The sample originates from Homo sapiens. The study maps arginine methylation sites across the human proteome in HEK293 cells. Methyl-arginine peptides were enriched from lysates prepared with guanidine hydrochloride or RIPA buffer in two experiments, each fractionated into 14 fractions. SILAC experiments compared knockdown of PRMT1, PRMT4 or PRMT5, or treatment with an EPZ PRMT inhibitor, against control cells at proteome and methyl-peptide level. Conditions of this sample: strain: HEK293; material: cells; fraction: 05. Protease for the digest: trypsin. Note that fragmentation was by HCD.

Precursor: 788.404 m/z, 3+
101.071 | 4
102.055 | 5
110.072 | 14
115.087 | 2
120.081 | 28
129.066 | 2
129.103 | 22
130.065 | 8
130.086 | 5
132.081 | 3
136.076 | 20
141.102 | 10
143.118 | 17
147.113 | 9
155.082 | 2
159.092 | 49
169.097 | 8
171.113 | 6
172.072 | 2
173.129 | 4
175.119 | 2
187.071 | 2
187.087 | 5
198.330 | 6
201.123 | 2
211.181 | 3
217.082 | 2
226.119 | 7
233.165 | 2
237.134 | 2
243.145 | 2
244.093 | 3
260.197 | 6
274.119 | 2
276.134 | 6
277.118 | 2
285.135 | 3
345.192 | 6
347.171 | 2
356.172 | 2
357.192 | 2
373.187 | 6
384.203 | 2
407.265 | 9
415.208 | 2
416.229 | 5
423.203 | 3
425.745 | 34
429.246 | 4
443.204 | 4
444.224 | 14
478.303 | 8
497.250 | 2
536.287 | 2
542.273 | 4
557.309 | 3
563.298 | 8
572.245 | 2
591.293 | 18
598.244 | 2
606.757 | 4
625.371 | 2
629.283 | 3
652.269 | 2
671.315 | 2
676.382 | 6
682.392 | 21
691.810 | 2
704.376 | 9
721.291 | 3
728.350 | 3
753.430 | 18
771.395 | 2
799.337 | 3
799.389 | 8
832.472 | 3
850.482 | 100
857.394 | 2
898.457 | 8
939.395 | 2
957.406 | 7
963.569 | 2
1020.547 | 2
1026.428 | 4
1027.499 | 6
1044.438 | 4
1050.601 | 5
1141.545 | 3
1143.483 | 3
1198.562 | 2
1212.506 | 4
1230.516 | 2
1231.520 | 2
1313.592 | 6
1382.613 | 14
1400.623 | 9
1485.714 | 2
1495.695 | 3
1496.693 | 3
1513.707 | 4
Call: GLWSAFHVENGDSLPAGFAFLK (confidence 0.99)
Mods: none
Chemical formula: C112H159N27O30
Monoisotopic mass: 2362.1746 Da
Intensity explained: 77%
Precursor neutral mass: 2362.190 Da
Residues the ladder does not order: G1-L2, A5-H7
Explained peaks: 101.071 is int AG-CO, 102.055 is immonium E, 110.072 is immonium H, 120.081 is immonium F, 129.066 is int AG, 129.103 is y1-H2O, 130.086 is y1-NH3, 141.102 is int PA-CO, 143.118 is a2, 147.113 is y1, 159.092 is immonium W, 169.097 is int PA, 171.113 is b2, 172.072 is int NG, 173.129 is int SL-CO, 201.123 is int SL, 226.119 is int PAG, 237.134 is int HV, 244.093 is int EN, 260.197 is y2, 274.119 is int WS, 276.134 is int AGF, 285.135 is int FH, 347.171 is int AGFA, 356.172 is int AFH, 357.192 is b3, 373.187 is int PAGF, 384.203 is int FHV, 407.265 is y3, 416.229 is a4, 423.203 is int GFAF, 425.745 is y8++, 443.204 is int SAFH, 444.224 is b4, 478.303 is y4, 497.250 is b5-H2O, 591.293 is int PAGFAF, 625.371 is y5, 682.392 is y6, 691.810 is b13-H2O++, 753.430 is y7, 771.395 is a7, 799.389 is b7, 850.482 is y8, 898.457 is b8, 963.569 is y9, 1027.499 is b9, 1050.601 is y10, 1141.545 is b10, 1198.562 is b11, 1313.592 is b12, 1382.613 is b13-H2O, 1400.623 is b13, 1485.714 is a14, 1495.695 is b14-H2O, 1496.693 is b14-NH3, 1513.707 is b14